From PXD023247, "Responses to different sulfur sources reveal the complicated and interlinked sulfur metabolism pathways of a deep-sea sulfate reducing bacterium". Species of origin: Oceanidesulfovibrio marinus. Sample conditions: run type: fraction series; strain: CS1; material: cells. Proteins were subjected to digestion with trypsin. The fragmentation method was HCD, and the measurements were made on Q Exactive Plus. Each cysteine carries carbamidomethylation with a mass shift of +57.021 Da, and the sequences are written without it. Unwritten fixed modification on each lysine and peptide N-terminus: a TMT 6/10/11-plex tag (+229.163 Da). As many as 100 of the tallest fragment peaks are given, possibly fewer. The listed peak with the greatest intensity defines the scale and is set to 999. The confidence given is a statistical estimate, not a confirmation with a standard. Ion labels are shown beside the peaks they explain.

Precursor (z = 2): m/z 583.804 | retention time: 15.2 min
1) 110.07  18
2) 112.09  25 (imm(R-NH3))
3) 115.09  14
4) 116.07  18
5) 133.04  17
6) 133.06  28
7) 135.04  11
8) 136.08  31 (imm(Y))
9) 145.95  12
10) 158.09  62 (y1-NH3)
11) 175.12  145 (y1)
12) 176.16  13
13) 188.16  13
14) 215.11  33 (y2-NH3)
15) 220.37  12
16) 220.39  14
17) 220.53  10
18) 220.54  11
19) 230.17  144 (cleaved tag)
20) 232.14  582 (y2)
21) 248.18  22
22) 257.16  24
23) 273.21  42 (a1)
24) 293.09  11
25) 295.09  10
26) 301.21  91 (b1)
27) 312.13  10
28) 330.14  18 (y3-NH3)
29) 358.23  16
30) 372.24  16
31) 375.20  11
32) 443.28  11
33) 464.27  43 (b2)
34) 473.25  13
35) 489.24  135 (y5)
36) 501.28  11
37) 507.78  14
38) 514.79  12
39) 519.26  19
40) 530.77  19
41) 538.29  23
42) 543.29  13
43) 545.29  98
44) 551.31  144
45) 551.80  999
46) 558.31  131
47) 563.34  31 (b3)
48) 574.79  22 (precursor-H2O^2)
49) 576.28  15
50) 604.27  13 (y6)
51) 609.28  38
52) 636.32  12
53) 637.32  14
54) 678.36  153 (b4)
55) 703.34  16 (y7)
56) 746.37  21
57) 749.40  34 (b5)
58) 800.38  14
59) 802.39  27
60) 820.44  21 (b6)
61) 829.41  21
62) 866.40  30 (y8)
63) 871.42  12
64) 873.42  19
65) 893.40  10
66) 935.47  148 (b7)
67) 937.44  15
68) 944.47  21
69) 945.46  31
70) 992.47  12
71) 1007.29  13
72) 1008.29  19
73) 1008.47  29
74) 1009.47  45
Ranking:
* AYVDAADGR, 99%
Chemical formula: C47[13C]4H80N13[15N]O17
Calculated mass: 1165.5930 Da
Backbone bonds with an ion: 8 of 8
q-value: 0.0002
Measured neutral mass: 1165.593 Da
Stretches of unproven order: none